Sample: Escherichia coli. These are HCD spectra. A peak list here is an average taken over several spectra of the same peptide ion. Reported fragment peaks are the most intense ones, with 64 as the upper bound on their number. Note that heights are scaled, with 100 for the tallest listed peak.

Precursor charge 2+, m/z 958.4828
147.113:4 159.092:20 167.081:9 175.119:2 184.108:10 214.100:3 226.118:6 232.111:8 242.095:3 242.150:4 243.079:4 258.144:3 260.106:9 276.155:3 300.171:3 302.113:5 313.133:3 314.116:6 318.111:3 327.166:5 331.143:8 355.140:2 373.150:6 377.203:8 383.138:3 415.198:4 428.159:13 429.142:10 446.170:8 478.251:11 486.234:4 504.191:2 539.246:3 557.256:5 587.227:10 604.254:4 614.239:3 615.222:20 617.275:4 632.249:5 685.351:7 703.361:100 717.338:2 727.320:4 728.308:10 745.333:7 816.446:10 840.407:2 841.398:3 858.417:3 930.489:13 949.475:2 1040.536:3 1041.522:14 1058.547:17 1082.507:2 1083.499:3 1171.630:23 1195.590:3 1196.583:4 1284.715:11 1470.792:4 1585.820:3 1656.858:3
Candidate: QMADWLIQNIPQTTEK
Probability correct: 99%
Chemical formula: C84H134N22O27S; Intensity explained: 91%; Bonds covered: 13 of 15
Peak annotations: 147.113 [y1+], 159.092 [imm(W)], 226.118 [internal PQ], 232.111 [a2+], 242.095 [b2-H2O+], 242.150 [internal IQ], 243.079 [b2-NH3+], 258.144 [y2-H2O+], 260.106 [b2+], 276.155 [y2+], 300.171 [internal WL], 302.113 [internal DW], 313.133 [b3-H2O+], 314.116 [b3-NH3+], 318.111 [internal MAD], 327.166 [internal PQT], 331.143 [b3+], 373.150 [internal ADW], 377.203 [y3+], 415.198 [internal DWL], 428.159 [b4-H2O+], 429.142 [b4-NH3+], 446.170 [b4+], 478.251 [y4+], 486.234 [internal ADWL], 504.191 [internal MADW], 557.256 [internal PQTTE], 604.254 [a5+], 614.239 [b5-H2O+], 615.222 [b5-NH3+], 632.249 [b5+], 685.351 [y6-H2O+], 703.361 [y6+], 717.338 [a6+], 727.320 [b6-H2O+], 728.308 [b6-NH3+], 745.333 [b6+], 816.446 [y7+], 840.407 [b7-H2O+], 841.398 [b7-NH3+], 858.417 [b7+], 930.489 [y8+], 949.475 [precursor-H2O++], 1040.536 [y9-H2O+], 1041.522 [y9-NH3+], 1058.547 [y9+], 1082.507 [b9-H2O+], 1083.499 [b9-NH3+], 1171.630 [y10+], 1195.590 [b10-H2O+], 1196.583 [b10-NH3+], 1284.715 [y11+], 1470.792 [y12+], 1585.820 [y13+], 1656.858 [y14+]